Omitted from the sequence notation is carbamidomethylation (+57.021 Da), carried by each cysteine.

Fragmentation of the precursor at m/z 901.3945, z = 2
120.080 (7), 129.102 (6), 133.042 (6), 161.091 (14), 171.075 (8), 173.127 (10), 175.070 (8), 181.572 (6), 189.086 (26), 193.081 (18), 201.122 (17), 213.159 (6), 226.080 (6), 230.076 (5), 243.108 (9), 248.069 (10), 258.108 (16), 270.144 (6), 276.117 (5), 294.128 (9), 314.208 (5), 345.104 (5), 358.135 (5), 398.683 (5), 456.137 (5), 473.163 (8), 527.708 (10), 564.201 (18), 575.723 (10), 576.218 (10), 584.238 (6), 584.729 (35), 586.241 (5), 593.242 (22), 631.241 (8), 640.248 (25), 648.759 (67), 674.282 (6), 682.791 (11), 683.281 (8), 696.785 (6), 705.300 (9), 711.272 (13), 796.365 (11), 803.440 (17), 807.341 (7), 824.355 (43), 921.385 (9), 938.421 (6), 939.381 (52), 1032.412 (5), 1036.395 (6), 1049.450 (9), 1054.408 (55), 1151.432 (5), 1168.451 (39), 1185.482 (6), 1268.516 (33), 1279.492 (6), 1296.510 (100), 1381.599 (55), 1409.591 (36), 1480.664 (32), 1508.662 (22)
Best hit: SCCRFLDDNQIVTSS, 99%
PTMs: only the fixed ones
Calculated mass: 1800.7771 Da
Explained intensity: 83%
Cleavages seen: 11 of 14
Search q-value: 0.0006
From protein: Guanine nucleotide-binding protein G(I)/G(S)/G(T) subunit beta-1 (GNB1, P62873)
Protein positions: 147-161
Taxon: Homo sapiens
Specificity: one end was not made by the enzyme
Order taken from the database: S1-C2, C3-R4
Peaks accounted for:
- imm F, 120.080
- imm C(cam), 133.042
- internal-TS-CO, 161.091
- internal-TS-H2O, 171.075
- internal-VT-CO, 173.127
- y2-H2O, 175.070
- internal-TS, 189.086
- y2, 193.081
- internal-VT, 201.122
- internal-IV, 213.159
- internal-DN, 230.076
- internal-NQ, 243.108
- b2, 248.069
- y3-H2O, 276.117
- y3, 294.128
- internal-IVT, 314.208
- internal-DDN, 345.104
- internal-DNQ, 358.135
- internal-DDNQ, 473.163
- b8^2, 527.708
- b4, 564.201
- b9-H2O^2, 575.723
- b9-NH3^2, 576.218
- b9^2, 584.729
- b10-NH3^2, 640.248
- b10^2, 648.759
- b11-NH3^2, 696.785
- b11^2, 705.300
- b5, 711.272
- a6, 796.365
- b6, 824.355
- b7, 939.381
- b8-H2O, 1036.395
- b8, 1054.408
- b9-NH3, 1151.432
- b9, 1168.451
- a10, 1268.516
- b10-NH3, 1279.492
- b10, 1296.510
- a11, 1381.599
- b11, 1409.591
- a12, 1480.664
- b12, 1508.662

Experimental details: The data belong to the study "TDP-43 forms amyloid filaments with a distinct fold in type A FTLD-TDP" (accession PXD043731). Sample origin: Homo sapiens. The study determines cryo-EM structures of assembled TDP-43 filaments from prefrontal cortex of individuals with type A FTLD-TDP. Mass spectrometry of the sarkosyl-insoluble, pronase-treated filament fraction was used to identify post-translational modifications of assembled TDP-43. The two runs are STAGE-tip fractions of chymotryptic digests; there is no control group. Protease for the digest: chymotrypsin. Run on Orbitrap Eclipse, fragmented with HCD.